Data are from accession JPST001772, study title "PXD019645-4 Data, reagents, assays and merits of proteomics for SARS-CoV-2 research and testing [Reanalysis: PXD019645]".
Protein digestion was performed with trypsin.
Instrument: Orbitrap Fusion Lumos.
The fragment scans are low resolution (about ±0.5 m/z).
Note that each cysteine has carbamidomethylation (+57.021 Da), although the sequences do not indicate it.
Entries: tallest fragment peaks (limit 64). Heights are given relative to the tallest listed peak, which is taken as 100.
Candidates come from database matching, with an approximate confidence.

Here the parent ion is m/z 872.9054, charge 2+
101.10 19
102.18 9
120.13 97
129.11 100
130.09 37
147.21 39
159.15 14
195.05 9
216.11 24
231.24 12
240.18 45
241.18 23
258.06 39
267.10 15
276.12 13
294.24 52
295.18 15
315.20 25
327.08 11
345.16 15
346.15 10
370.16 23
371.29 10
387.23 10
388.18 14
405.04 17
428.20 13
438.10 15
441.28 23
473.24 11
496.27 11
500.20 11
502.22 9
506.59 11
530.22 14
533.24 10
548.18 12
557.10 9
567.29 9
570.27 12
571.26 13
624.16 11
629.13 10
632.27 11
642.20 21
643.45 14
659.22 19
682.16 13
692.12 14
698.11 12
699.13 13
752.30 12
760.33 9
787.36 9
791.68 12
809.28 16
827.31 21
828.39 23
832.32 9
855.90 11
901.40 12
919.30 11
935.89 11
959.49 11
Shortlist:
1) KESQWQMEQEFFK	0.99
Molecular formula: C79H113N19O24S
Calculated mass: 1743.7927 Da
Error: +2.1 ppm
Cleavages seen: 10 of 12
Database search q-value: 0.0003
Observed mass: 1743.796 Da
Residues whose order the peaks leave open: K1-E2, E8-Q9
Interpreted peaks:
147.21 → y1
294.24 → y2
441.28 → y3
570.27 → y4
827.31 → y6
258.06 → b2
345.16 → b3
473.24 → b4
659.22 → b5
787.36 → b6
129.11 → y1-H2O
276.12 → y2-H2O
240.18 → b2-H2O
327.08 → b3-H2O
642.20 → b5-NH3
901.40 → b7-NH3
101.10 → a1
120.13 → imm(F)
159.15 → imm(W)